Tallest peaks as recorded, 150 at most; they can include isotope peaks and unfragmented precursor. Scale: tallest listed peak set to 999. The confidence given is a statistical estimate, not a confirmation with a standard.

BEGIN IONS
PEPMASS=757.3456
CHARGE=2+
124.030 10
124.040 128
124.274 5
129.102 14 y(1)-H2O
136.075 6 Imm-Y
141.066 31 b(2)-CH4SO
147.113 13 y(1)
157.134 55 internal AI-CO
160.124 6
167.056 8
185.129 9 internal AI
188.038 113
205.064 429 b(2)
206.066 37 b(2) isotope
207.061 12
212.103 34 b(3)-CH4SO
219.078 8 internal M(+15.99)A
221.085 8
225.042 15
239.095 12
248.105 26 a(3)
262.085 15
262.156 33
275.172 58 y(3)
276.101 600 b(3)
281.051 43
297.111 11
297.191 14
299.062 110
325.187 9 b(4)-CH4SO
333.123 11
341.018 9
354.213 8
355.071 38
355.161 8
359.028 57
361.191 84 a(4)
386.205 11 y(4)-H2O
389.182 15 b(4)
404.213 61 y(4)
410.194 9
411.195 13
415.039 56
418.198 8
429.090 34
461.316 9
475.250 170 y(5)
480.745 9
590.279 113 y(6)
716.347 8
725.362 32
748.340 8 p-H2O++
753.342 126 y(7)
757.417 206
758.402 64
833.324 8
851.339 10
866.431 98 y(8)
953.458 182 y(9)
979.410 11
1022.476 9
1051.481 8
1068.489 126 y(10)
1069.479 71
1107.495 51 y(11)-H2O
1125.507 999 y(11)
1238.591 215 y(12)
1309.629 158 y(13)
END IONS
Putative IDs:
1. GM(+15.99)AIGN(+0.98)SLYDAEGAK: 99%
Modified residues: oxidation on M2 and deamidation on N6
Explained intensity: 75%
Cleavages seen: 12 of 14
Order not shown by the fragments: G1-M2, G13-A14

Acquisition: Organisms in this study: Spodoptera frugiperda and Trichoplusia ni. Conditions of this sample: strain: High Five; material: cells; extract: tryptic peptides, high pH reversed-phase prefractionated; method: MaxQuant Andromeda peak list, HCD FTMS. Protease for the digest: trypsin. The peak lists were processed by MaxQuant, which moves fragments of known charge to their 1+ m/z.